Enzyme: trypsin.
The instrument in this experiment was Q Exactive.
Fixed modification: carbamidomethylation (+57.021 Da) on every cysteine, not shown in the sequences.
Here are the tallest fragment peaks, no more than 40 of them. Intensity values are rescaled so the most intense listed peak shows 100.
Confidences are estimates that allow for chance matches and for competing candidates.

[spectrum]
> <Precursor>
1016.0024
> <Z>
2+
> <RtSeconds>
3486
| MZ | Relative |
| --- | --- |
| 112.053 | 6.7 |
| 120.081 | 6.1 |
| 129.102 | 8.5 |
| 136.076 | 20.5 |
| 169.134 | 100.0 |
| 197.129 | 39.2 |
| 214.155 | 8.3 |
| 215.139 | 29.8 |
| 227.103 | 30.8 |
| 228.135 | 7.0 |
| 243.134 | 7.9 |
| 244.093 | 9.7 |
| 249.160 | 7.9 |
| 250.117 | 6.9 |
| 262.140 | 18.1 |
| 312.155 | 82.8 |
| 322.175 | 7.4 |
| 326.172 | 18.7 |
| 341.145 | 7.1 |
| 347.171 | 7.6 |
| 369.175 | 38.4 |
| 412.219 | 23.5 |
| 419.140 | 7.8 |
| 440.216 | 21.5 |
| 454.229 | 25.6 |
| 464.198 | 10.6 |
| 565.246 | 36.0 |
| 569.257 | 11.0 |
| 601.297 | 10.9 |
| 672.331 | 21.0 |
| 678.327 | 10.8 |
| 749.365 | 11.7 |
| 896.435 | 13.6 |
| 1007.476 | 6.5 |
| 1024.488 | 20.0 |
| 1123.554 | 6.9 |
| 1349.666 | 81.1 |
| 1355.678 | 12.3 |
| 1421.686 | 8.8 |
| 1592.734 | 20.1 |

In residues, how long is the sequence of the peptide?
The peptide is 19 residues long.

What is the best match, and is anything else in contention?
- ELPVDGAPEVQFAITSDDK - 0.99

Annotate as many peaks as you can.
262.14  y2
464.20  y4
565.25  y5
678.33  y6
749.37  y7
896.44  y8
1024.49  y9
1123.55  y10
1349.67  y12
1592.73  y15
243.13  b2
129.10  y1-H2O
322.18  b3-H2O
215.14  a2
1007.48  p-NH3++
244.09  int. DGA
312.16  int. PVD
326.17  int. PEV
341.15  int. DGAP
347.17  int. QFA
369.18  int. PVDG
419.14  int. TSDD
440.22  int. PVDGA
454.23  int. PEVQ
601.30  int. PEVQF
672.33  int. PEVQFA
120.08  immonium F

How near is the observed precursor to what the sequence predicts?
m/z calculated: 1015.9995. Resulting error: +2.9 ppm.

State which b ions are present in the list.
b2.

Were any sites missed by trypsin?
Count: 0.

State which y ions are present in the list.
y2, y4, y5, y6, y7, y8, y9, y10, y12 and y15.